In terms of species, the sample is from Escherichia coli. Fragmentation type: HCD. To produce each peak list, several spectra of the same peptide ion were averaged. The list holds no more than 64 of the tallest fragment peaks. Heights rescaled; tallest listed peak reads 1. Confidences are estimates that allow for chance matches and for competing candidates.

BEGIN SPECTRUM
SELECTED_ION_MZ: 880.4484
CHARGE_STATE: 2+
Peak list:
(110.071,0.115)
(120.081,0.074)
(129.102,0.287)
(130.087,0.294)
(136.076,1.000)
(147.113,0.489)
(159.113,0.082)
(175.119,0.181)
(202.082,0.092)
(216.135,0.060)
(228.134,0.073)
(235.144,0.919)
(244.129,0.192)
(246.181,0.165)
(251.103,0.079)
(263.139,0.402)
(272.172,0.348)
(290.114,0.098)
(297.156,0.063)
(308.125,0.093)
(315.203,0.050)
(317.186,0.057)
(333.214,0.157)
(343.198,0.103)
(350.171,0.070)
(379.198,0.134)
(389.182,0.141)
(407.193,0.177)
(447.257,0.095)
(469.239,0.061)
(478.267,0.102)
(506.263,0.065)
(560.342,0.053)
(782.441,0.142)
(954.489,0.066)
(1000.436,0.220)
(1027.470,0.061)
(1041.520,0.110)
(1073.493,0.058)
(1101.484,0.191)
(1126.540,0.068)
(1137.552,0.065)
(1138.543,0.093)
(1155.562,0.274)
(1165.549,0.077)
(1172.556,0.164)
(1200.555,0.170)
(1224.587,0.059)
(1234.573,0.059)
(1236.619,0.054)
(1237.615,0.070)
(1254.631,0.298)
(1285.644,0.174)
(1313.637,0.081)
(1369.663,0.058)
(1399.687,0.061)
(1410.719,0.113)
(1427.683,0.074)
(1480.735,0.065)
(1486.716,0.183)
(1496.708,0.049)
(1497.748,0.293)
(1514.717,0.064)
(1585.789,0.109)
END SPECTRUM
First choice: [Acetyl]-N[Deamidated]VVILDTGC[Carbamidomethyl]ANLNSVK - 0.50 / [Acetyl]-NVVILDTGC[Carbamidomethyl]AN[Deamidated]LNSVK - 0.40
Localization is not certain.
Fragment assignments under the best match:
- 147.113: y1
- 246.181: y2
- 333.214: y3
- 447.257: y4
- 560.342: y5
- 1200.555: b11
- 1313.637: b12
- 1427.683: b13
- 1514.717: b14
- 129.102: y1-H2O
- 130.087: y1-NH3
- 315.203: y3-H2O
- 1496.708: b14-H2O
- 1172.556: a11
- 1285.644: a12
- 1399.687: a13
- 1486.716: a14